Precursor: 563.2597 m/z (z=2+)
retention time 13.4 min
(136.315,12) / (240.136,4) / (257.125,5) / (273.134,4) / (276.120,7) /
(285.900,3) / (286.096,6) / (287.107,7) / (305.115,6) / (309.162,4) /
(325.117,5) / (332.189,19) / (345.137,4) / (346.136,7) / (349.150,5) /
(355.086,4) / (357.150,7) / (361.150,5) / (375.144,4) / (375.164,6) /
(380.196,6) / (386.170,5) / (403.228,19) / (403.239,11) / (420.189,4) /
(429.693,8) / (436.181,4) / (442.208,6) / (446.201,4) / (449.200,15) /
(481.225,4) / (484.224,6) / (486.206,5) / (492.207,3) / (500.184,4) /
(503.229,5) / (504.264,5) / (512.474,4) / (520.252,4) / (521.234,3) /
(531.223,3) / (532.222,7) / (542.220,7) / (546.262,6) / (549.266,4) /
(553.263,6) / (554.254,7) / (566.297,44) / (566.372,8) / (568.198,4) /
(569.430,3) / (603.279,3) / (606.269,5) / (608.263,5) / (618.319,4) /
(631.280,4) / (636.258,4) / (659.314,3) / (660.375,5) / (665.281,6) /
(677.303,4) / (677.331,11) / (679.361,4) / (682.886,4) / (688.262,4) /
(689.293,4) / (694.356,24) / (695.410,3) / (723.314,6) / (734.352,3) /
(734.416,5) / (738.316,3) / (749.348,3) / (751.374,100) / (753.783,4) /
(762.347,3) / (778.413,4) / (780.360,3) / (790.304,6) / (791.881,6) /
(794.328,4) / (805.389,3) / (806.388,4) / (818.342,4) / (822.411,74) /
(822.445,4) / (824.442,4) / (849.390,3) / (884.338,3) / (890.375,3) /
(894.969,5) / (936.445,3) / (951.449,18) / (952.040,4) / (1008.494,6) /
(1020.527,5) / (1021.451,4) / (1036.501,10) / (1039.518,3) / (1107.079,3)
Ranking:
1. SSEAGQYAGQK (prob. 0.99)
Formula: C46H72N14O19
Calculated monoisotopic mass: 1124.5098 Da
Intensity explained: 49%
Measured neutral mass: 1124.505 Da
Residues the ladder does not order: G9-K11
Interpreted peaks: 257.125: internal AGQ, 276.120: a3, 332.189: y3, 345.137: internal SEAG, 349.150: internal GQY, 375.144: b4, 403.228: y4, 420.189: internal AGQY, 542.220: b6-18, 549.266: y5-17, 554.254: precursor-18^2+, 566.297: y5, 677.331: y6-17, 694.356: y6, 734.352: y7-17, 751.374: y7, 794.328: b8, 805.389: y8-17, 822.411: y8, 951.449: y9, 1021.451: y10-17

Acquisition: organism=Schizosaccharomyces pombe 927. The sample: material: mitochondria; extract: anti-cMyc immunoprecipitate. Protease: trypsin. Acquisition instrument: timsTOF Pro.